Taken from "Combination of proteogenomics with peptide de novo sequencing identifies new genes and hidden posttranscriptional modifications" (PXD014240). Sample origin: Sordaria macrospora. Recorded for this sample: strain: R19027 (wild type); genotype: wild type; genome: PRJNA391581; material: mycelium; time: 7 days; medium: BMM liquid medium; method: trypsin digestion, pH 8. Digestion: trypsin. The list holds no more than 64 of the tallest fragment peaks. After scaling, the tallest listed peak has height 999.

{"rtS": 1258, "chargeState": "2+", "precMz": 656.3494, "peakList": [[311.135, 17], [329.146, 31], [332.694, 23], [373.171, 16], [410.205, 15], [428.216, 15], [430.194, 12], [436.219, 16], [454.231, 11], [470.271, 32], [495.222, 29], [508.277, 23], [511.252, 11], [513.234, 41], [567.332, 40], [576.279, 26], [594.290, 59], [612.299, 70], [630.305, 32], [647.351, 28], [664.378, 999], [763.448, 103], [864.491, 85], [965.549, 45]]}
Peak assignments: 470.271 (y4), 567.332 (y5 +P), 664.378 (y6 +P), 332.694 (y6^2), 763.448 (y7 +V), 864.491 (y8 +T), 965.549 (y9 +T), 329.146 (b4-18), 430.194 (b5-18), 630.305 (b7-18), 647.351 (p-18^2)
Leading candidate: GTSTTTVPPPPTR (confidence 99%)
Molecular formula: C56H94N16O20 | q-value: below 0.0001 | Source protein: Uncharacterized protein (SMACR_07085, A0A8S8ZKU5) | Residues: 141-153 | Organism: Sordaria macrospora | Residues the ladder does not order: G1-T4, P10-R13